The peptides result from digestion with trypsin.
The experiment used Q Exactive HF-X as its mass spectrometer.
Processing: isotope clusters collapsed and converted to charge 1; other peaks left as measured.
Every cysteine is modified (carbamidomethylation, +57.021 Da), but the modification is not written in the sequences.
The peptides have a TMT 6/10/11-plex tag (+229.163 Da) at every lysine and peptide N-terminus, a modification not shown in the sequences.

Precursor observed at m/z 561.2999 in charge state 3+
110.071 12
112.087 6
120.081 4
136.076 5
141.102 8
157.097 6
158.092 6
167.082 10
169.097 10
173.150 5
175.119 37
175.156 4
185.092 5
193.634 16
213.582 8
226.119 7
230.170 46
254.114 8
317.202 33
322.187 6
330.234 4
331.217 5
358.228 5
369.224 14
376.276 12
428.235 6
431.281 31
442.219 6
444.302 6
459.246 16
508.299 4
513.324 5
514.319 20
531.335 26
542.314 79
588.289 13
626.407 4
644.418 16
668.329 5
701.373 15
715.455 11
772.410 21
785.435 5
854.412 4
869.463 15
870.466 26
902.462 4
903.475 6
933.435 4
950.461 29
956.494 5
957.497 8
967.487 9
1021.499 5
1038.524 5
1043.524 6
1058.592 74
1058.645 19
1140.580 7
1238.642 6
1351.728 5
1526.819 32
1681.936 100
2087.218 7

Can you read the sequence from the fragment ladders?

The precursor appears at m/z 561.2999 with charge 3+; its neutral mass is 1680.878 Da.

With water plus a proton (19.018) as the starting point, the y ladder from the C-terminus reads:
y1 175.119: +156.101 = R
y2 322.187: +147.068 = F
y3 459.246: +137.059 = H
y4 588.289: +129.043 = E
y5 701.373: +113.084 = L/I
y6 772.410: +71.037 = A
y7 869.463: +97.053 = P
y8 956.494: +87.031 = S
y9 1043.524: +87.030 = S
y10 1140.580: +97.056 = P
The gap from the last y ion to the whole peptide (MH+) is 541.31, which corresponds to unidentified residues

b series, N-terminal end first, starting from the mass of a proton (1.007):
b1 317.202: +316.195 = S with the terminal +229.16
b3 542.314: +225.112 = possibly P + Q

Partial sequence: S<225.112>PSSPALEHFR. Leu and Ile weigh the same, so both are written L.

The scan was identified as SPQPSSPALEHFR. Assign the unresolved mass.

The gap of 225.112 is PQ, calculated 225.111.
The peptide's calculated mass is 1680.879 Da.

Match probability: 99%
Peak annotations:
- 110.071: imm(H)
- 112.087: imm(R-NH3)
- 120.081: imm(F)
- 158.092: y1-NH3
- 175.119: y1
- 230.170: intact tag
- 317.202: b1
- 322.187: y2
- 442.219: y3-NH3
- 459.246: y3
- 514.319: a3
- 542.314: b3
- 588.289: y4
- 701.373: y5
- 772.410: y6
- 869.463: y7
- 956.494: y8
- 1043.524: y9
- 1140.580: y10